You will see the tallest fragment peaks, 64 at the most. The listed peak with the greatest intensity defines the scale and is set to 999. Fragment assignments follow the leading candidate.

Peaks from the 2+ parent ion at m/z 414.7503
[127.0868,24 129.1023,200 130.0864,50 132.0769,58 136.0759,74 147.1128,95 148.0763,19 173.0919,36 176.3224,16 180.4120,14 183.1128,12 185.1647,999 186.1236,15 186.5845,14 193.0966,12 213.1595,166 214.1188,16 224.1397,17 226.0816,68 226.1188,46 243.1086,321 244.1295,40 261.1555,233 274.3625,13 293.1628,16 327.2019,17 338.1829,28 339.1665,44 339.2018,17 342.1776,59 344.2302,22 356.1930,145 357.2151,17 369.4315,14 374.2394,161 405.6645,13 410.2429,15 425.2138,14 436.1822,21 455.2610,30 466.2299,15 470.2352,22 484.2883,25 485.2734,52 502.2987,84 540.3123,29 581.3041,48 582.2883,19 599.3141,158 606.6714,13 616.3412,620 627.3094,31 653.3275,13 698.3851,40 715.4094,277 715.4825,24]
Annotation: 147.11 y1 +K; 261.16 y2 +N; 374.24 y3 +L; 502.30 y4 +Q; 616.34 y5 +N; 715.41 y6 +V; 213.16 b2 +LV; 327.20 b3 +N; 455.26 b4 +Q; 129.10 y1-H2O; 130.09 y1-NH3; 244.13 y2-NH3; 357.22 y3-NH3; 484.29 y4-H2O; 485.27 y4-NH3; 599.31 y5-NH3; 698.39 y6-NH3; 185.16 a2; 186.12 int(VN-CO); 214.12 int(VN); 243.11 int(NQ); 342.18 int(VNQ); 356.19 int(NQL); 470.24 int(NQLN)
Putative IDs: {"LVNQLNK": "confident"}
Modified residues: none
Chemical formula: C36H65N11O11
Theoretical neutral mass: 827.4865 Da
Precursor error: -0.5 ppm
Cleavage: one end was not made by the enzyme

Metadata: Enzyme used for proteolysis: trypsin. Mass spectrometer: Orbitrap Exploris 480. Fragmentation method: HCD.